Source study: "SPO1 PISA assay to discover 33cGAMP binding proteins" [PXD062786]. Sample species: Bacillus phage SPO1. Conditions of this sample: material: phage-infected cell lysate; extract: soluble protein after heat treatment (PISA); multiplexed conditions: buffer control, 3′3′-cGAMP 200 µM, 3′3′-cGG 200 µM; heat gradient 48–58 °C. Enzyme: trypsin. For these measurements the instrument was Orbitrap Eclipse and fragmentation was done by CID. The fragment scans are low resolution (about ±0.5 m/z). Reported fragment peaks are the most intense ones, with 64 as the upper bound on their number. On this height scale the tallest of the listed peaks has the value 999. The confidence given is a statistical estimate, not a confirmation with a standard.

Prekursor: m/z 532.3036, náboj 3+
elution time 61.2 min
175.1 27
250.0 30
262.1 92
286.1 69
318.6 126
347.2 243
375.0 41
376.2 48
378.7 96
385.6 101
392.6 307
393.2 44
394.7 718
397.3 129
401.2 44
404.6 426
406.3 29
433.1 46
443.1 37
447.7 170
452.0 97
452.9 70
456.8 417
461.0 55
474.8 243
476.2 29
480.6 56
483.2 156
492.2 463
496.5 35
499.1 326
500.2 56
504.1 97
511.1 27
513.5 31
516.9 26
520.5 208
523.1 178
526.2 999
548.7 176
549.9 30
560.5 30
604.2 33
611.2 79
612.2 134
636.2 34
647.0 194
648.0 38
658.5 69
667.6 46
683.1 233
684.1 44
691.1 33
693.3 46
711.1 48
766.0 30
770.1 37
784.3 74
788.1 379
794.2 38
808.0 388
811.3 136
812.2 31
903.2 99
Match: (+304.21)-VGAN(+0.98)HQALPINR (strong, 95%)
Chemical formula: C63[13C]7H116N20[15N]2O20 | Bond coverage: 7 of 11 | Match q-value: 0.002 | Stretches of unproven order: V1-G2, A3-N4, P9-N11
Fragment assignments: 175.1 (y1) | 376.2 (a1) | 378.7 (y10 3+) | 392.6 (b5 2+) | 406.3 (y7 2+) | 433.1 (a2) | 443.1 (b2-H2O) | 447.7 (b6-H2O 2+) | 456.8 (b6 2+) | 461.0 (b2) | 474.8 (y8 2+) | 483.2 (b7-H2O 2+) | 492.2 (b7 2+) | 499.1 (y4) | 500.2 (y4 isotope) | 504.1 (a3) | 526.2 (precursor-H2O 3+) | 548.7 (b8 2+) | 612.2 (y5) | 647.0 (b4) | 648.0 (b4 isotope) | 683.1 (y6) | 684.1 (y6 isotope) | 784.3 (b5) | 811.3 (y7) | 812.2 (y7 isotope)